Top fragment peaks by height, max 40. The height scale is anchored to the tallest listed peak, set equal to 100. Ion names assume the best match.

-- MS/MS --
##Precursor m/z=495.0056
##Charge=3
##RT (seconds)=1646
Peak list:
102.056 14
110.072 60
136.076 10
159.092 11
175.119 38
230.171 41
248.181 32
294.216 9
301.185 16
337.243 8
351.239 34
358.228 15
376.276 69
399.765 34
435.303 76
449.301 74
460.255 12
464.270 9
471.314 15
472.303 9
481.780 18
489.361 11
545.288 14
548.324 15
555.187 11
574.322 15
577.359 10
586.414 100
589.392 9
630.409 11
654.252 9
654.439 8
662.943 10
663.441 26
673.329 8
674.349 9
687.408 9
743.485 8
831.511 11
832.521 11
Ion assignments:
230.171 whole tag
294.216 b1^2
351.239 b2^2
376.276 y1
399.765 b3^2
449.301 b4^2
489.361 y2
586.414 y3
Best match: (tmt)-K(tmt)NPVPLK(tmt)
ID confidence: firm
Modified residues: a TMT 6/10/11-plex tag on the N-terminus, a TMT 6/10/11-plex tag on K1 and a TMT 6/10/11-plex tag on K7 | Chemical formula: C61[13C]12H126N13[15N]3O15 | Bonds covered: 6 of 6 | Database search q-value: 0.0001 | Protein match: PR domain zinc finger protein 2 (Prdm2, Q63755) | Measured neutral mass: 1481.995 Da | Stretches of unproven order: none

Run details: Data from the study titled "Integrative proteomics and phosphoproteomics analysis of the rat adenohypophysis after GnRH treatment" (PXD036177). In terms of species, the sample is from Rattus norvegicus. The proteins underwent trypsin digestion. The fragmentation method was HCD, and the measurements were made on Q Exactive HF.